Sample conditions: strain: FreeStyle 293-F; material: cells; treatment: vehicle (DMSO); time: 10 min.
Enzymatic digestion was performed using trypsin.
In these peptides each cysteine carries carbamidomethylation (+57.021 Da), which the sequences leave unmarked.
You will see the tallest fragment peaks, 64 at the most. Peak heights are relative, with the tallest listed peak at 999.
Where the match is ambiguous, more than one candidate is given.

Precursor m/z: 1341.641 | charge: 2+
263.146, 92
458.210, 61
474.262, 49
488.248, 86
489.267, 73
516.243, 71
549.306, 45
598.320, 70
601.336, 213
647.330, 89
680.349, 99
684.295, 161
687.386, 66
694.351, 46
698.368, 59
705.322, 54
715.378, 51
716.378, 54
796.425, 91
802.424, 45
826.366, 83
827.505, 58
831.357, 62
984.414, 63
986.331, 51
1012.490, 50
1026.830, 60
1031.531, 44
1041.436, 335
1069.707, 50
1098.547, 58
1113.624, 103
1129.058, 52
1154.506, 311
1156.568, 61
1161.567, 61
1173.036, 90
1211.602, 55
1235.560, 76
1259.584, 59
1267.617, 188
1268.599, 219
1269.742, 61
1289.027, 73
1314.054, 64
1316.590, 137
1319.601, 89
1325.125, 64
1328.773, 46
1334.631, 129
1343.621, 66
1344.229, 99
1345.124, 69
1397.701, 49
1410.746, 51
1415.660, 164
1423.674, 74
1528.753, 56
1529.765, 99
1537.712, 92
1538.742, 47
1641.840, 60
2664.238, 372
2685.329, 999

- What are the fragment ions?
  {"601.34": "b6", "684.30": "y6", "687.39": "a7", "698.37": "b7-NH3", "715.38": "b7", "802.42": "b8", "984.41": "y8", "1012.49": "b10-H2O", "1041.44": "y9", "1154.51": "y10", "1235.56": "y23²⁺", "1259.58": "b12", "1267.62": "y11", "1316.59": "b13", "1415.66": "b14", "1423.67": "y13", "1528.75": "b15", "1529.77": "b15 13C", "1537.71": "y14", "1641.84": "b16"}

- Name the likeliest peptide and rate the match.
  VISAMVNSLDDNGVLIGNWSGDYSR
P(correct): 0.99

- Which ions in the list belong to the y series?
  y6, y8, y9, y10, y11, y13, y14 and y23.

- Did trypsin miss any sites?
  No, none.